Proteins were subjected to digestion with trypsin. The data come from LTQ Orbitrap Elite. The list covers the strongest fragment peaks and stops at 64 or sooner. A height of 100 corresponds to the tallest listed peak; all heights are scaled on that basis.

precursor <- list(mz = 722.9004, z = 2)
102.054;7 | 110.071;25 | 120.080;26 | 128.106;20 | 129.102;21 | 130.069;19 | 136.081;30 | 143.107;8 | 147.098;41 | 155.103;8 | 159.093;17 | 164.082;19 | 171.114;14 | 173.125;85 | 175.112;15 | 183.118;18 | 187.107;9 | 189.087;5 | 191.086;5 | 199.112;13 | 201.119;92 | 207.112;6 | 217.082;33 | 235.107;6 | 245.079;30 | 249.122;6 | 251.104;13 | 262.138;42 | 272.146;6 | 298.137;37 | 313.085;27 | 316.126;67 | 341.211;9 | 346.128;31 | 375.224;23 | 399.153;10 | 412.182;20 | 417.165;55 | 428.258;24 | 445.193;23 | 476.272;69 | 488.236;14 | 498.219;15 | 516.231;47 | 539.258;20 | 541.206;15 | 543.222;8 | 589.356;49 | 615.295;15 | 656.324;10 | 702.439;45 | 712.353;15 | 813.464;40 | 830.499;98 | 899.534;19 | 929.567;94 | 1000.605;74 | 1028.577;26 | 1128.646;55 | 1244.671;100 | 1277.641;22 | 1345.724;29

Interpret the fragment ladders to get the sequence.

For the precursor at m/z 722.9004 in charge state 2+, the neutral mass is 1443.786 Da.

Here is the y series, read from the C-terminus and starting from water plus a proton (19.018):
y2 262.138: +243.120 = a gap that fits D + K, or G + W, or R + S (order open)
y3 375.224: +113.086 = L/I
y4 476.272: +101.048 = T
y5 589.356: +113.084 = L/I
y6 702.439: +113.083 = L/I
y7 830.499: +128.060 = Q
y8 929.567: +99.068 = V
y9 1000.605: +71.038 = A
y11 1244.671: +244.066 = a gap that fits D + E (order open)
y12 1345.724: +101.053 = T
From the end of the y ladder to the whole peptide (MH+): 99.07 = V

b ions, from the N-terminus, starting at a proton (1.007):
b ion 445.193: +444.186 = an open gap
b ion 516.231: +71.038 = A
b ion 615.295: +99.064 = V

Sequence with mass gaps: VT[gap 244.066]AVQLLTL[gap 243.120]. I and L are not distinguished.

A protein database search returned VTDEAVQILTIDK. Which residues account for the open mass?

DE weighs 244.070, for the gap of 244.066.
DK weighs 243.122, for the gap of 243.120.
Its calculated mass is 1443.782 Da, and the precursor gives 1443.786.

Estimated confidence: 0.99
Fragment annotation: 102.054 -> imm. E, 129.102 -> y1-H2O, 171.114 -> int AV, 189.087 -> int TD-CO, 217.082 -> int TD, 262.138 -> y2, 298.137 -> b3-H2O, 375.224 -> y3, 417.165 -> int TDEA, 445.193 -> b4, 476.272 -> y4, 488.236 -> a5, 498.219 -> b5-H2O, 516.231 -> b5, 589.356 -> y5, 615.295 -> b6, 702.439 -> y6, 813.464 -> y7-NH3, 830.499 -> y7, 929.567 -> y8, 1000.605 -> y9, 1244.671 -> y11, 1345.724 -> y12